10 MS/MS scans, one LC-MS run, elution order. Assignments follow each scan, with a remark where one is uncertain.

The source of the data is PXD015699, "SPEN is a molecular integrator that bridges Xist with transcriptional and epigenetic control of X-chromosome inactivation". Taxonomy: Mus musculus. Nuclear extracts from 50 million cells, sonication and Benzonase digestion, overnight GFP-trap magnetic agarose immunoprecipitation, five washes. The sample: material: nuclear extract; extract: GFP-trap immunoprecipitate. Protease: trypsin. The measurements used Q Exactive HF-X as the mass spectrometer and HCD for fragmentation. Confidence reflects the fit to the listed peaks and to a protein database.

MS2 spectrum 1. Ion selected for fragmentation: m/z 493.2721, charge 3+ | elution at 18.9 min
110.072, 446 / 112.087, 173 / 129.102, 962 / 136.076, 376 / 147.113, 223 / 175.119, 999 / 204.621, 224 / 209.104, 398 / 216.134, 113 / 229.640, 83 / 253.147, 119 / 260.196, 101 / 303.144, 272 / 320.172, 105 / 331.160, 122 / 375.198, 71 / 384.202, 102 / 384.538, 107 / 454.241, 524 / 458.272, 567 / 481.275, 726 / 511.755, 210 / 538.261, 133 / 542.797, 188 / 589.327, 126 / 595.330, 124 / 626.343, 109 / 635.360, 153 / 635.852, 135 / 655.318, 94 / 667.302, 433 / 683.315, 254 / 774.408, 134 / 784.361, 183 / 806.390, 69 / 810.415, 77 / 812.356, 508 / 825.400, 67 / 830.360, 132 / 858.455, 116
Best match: AHGKPFAHRSELK [90%]
Matched intensity: 27%
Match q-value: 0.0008
Annotation:
110.072  imm. H
112.087  imm. R-NH3
129.102  y1-H2O+
147.113  y1+
209.104  b2+
260.196  y2+
542.797  y9++
626.343  y11-H2O++
635.360  y11++

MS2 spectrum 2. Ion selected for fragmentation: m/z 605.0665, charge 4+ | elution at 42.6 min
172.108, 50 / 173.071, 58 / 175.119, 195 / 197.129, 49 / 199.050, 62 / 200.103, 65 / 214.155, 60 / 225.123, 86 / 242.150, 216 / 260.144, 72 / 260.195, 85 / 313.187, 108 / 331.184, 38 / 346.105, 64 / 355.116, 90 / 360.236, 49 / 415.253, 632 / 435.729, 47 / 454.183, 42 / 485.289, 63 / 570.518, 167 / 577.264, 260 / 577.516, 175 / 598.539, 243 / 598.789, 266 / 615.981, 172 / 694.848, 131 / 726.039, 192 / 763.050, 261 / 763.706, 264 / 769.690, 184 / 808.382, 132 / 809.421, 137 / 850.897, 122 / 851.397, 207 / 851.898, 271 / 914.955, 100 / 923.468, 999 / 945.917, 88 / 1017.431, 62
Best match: IQAMKPMTKEEWDARQSVIR [90%]
Matched intensity: 49%
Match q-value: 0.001
Annotation:
172.108  QA-CO internal
175.119  y1+
200.103  QA internal
214.155  a2+
225.123  b2-NH3+
242.150  b2+
260.144  MK internal
313.187  b3+
415.253  y7++
615.981  y15+++
694.848  y11++
726.039  y18+++
809.421  y13++
914.955  y15-NH3++
923.468  y15++

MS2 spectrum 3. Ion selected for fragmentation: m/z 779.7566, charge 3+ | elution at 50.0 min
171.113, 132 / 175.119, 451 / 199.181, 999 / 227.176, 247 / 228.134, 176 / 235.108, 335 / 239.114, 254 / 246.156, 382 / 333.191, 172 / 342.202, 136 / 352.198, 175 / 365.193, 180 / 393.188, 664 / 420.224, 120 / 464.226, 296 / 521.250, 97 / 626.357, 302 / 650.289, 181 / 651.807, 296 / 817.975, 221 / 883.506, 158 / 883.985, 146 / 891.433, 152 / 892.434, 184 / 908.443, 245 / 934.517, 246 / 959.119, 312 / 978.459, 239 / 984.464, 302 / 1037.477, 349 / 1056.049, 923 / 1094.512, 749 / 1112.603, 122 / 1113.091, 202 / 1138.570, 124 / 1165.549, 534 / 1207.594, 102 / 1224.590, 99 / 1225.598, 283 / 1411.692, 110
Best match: IIDETMAQLQDLKNQHLAKK [90%]
Matched intensity: 25%
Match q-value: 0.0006
Annotation:
199.181  a2+
227.176  b2+
342.202  b3+
817.975  y14++
883.506  y15++
1056.049  y18++
1112.603  y19++

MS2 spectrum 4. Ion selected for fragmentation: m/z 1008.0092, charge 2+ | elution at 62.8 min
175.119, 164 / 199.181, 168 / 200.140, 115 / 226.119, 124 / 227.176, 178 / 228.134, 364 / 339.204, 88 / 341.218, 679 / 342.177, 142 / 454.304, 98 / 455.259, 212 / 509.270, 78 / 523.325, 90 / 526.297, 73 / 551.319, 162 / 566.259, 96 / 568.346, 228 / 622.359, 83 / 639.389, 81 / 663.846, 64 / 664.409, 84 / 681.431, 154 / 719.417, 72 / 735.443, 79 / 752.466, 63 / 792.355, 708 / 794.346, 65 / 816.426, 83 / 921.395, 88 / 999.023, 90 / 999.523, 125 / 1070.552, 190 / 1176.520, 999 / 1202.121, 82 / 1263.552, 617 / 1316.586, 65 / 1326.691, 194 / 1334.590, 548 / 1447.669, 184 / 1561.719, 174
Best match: IINLNLASPASEPENSSMK [99%]
Matched intensity: 78%
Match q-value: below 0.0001
Annotation:
199.181  a2+
200.140  IN-CO internal
227.176  b2+
228.134  IN internal
341.218  b3+
342.177  NLN internal
454.304  b4+
455.259  INLN internal
551.319  b5-NH3+
566.259  y5+
568.346  b5+
664.409  b6-NH3+
681.431  b6+
735.443  b7-NH3+
752.466  b7+
792.355  y7+
921.395  y8+
1176.520  y11+
1263.552  y12+
1316.586  y13-H2O+
1334.590  y13+
1447.669  y14+
1561.719  y15+

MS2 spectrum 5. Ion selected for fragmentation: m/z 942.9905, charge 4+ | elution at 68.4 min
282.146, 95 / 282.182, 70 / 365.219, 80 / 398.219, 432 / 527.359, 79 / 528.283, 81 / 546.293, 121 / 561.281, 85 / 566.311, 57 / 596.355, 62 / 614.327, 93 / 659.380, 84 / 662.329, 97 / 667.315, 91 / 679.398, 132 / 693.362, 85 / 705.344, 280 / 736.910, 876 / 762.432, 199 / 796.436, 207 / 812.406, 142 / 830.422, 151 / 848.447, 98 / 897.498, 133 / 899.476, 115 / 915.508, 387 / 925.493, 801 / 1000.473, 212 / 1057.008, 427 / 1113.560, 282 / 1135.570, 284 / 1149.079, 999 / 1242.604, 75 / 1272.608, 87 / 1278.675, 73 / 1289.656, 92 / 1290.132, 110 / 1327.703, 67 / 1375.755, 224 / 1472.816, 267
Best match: [+42.0106]-MEQDRTTHAEGTRLSPFLIAPPSPISHTEPLAVK [60%]; something unlisted [40%]
Annotation:
282.146  PPS internal
282.182  IAP internal
527.359  y5+
667.315  b17+++
736.910  y14++
1000.473  b17++
1057.008  b18++
1113.560  b19++
1149.079  b20++
1289.656  b23++
1375.755  y13+
1472.816  y14+

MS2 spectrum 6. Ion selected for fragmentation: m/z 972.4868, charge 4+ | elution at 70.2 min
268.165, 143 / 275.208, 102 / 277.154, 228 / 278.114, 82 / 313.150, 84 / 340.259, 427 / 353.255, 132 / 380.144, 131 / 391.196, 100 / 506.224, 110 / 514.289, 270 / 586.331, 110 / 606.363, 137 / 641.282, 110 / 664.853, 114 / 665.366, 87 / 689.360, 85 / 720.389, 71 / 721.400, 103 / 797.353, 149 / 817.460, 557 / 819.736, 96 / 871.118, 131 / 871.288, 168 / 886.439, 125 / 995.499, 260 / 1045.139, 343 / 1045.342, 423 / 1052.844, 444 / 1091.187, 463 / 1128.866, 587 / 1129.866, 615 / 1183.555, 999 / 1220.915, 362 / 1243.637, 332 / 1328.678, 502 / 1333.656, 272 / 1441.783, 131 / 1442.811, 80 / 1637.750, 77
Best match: LILYNDGDSLQYIERDGTESYLTVSSHPNSLMKK [60%]; something unlisted [40%]
Annotation:
275.208  y2+
340.259  b3+
380.144  ESY internal
391.196  LYN internal
506.224  LYND internal
606.363  y5+
664.853  y12++
721.400  y13++
817.460  y7+
1128.866  y30+++
1220.915  y32+++
1441.783  y13+

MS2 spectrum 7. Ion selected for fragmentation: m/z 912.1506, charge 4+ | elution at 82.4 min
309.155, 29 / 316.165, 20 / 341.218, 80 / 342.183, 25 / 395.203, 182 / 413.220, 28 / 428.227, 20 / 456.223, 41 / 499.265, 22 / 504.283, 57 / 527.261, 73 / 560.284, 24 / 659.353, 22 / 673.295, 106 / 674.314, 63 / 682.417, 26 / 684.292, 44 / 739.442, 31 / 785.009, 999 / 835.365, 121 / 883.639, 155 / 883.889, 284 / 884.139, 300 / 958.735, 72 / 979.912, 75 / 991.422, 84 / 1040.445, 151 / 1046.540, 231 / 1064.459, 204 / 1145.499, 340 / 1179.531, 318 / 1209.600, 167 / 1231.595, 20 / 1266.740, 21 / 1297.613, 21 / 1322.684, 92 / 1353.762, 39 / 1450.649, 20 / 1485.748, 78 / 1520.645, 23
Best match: GGPPFAFVEFEDPRDAEDAVYGRDGYDYDGYR [90%]
Matched intensity: 65%
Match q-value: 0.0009
Annotation:
309.155  b4+
316.165  PFA internal
342.183  PPF internal
395.203  y3+
413.220  PPFA internal
428.227  a5+
456.223  b5+
499.265  a6+
527.261  b6+
560.284  PPFAF internal
659.353  PPFAFV internal
673.295  y5+
684.292  PRDAED internal
785.009  y20+++
835.365  y14++
883.639  y30++++
883.889  y30++++ isotope
884.139  y30++++ 2nd isotope
991.422  y25+++
1040.445  y26+++
1145.499  y29+++

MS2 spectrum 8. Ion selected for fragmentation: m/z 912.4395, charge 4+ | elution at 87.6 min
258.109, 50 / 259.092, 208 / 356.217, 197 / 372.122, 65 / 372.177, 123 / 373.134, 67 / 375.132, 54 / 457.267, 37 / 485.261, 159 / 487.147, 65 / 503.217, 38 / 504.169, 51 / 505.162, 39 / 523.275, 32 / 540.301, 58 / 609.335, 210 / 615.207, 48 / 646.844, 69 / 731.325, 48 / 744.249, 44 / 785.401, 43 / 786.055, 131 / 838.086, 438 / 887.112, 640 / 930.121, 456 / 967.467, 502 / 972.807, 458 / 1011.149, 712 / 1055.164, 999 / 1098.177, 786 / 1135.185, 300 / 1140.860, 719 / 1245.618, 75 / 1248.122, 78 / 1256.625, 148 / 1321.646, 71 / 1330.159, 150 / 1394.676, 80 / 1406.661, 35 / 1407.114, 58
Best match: LLEEMDQEFGVSTLVEEEFEQRRQDLYSAR [90%]
Matched intensity: 63%
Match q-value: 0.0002
Annotation:
258.109  QE internal
259.092  EE internal
356.217  b3+
372.177  LEE internal
373.134  DQE internal
375.132  MDQ internal
457.267  a4+
485.261  b4+
503.217  LEEM internal
505.162  EEMD internal
609.335  y5+
646.844  y10++
731.325  b6+
786.055  y19+++
838.086  y21+++
887.112  y22+++
930.121  y23+++
972.807  y24+++
1011.149  y25+++
1140.860  y28+++
1248.122  y21-NH3++
1256.625  y21++
1321.646  y22-NH3++
1330.159  y22++
1394.676  y23++

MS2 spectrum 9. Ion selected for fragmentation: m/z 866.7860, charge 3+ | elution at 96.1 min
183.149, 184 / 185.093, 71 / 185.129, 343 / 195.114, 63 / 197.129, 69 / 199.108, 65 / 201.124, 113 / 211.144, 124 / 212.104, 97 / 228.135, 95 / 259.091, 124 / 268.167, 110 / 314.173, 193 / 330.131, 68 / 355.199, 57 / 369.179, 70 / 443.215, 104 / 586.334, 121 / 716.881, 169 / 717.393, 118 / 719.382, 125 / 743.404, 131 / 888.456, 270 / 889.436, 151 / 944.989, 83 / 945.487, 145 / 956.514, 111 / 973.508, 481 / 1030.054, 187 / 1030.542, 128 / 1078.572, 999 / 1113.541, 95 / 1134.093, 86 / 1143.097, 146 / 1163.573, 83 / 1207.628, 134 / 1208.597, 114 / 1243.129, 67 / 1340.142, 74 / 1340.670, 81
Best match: LAEEPLGLEVDQFLEDVRLQER [90%]
Matched intensity: 66%
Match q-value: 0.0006
Annotation:
183.149  PL-CO internal
185.129  b2+
211.144  PL internal
259.091  EE internal
268.167  PLG internal
314.173  b3+
330.131  AEE internal
443.215  b4+
716.881  y11++
888.456  y14++
944.989  y15++
945.487  y15++ isotope
973.508  y16++
1030.054  y17++
1078.572  y18++
1134.093  y19-H2O++
1143.097  y19++
1207.628  y20++
1243.129  y21++

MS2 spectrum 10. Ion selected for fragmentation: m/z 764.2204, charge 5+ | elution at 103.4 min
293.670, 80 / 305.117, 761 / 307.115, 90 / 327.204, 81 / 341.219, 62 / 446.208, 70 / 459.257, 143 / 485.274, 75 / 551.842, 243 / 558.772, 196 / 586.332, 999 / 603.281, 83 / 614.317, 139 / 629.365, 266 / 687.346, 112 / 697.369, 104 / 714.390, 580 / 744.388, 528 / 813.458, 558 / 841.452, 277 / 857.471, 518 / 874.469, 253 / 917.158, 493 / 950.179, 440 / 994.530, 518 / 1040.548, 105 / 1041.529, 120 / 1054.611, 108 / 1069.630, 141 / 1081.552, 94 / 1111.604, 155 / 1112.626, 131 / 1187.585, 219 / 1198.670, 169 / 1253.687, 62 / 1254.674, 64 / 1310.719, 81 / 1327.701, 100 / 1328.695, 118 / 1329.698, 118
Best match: INVSLGKEGIEETAERLQTTVHTLQVIIDGLSQPK [60%]; something unlisted [40%]
Annotation:
327.204  b3+
459.257  y4+
629.365  y6+
744.388  y7+
857.471  y8+
1069.630  y10+